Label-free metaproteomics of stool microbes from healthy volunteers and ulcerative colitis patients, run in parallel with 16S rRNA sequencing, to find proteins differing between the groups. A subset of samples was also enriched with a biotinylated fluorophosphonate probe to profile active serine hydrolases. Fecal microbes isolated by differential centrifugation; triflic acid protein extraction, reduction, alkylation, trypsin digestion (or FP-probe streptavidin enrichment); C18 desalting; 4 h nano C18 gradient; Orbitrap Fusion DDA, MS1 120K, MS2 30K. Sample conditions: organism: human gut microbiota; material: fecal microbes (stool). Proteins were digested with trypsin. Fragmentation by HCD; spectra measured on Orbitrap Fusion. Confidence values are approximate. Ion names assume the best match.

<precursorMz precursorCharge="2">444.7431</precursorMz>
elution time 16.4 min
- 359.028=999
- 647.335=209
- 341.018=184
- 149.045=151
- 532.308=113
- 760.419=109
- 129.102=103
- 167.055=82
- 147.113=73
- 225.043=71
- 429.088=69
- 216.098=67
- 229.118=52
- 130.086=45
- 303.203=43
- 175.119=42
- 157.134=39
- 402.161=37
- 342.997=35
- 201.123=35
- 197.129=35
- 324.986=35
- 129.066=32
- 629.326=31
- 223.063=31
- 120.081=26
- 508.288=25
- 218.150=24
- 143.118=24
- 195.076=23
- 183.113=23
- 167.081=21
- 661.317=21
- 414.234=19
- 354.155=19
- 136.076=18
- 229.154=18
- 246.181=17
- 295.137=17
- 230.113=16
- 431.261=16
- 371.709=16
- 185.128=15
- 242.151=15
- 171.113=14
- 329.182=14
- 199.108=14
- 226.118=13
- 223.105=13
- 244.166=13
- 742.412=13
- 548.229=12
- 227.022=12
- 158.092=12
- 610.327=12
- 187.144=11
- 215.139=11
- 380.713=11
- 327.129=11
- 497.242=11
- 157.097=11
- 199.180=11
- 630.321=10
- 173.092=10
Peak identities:
- b_2, 129.066
- y_1-H2O, 129.102
- y_1-NH3, 130.086
- y_1, 147.113
- y_2-NH3, 229.154
- b_3, 242.151
- y_2, 246.181
- y_3, 303.203
- y_7-H2O++, 371.709
- y_7++, 380.713
- int. DTQG, 402.161
- y_4-NH3, 414.234
- y_4, 431.261
- y_5, 532.308
- y_6-H2O, 629.326
- y_6, 647.335
- y_7-H2O, 742.412
- y_7, 760.419
ID: GALDTQGVK [high, 99%]
Molecular formula: C37H65N11O14
Precursor mass error: +0.5 ppm
Share of listed intensity explained: 28%
Cleavages seen: 7 of 8
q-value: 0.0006
Order not fixed by the main ion series: G1-A2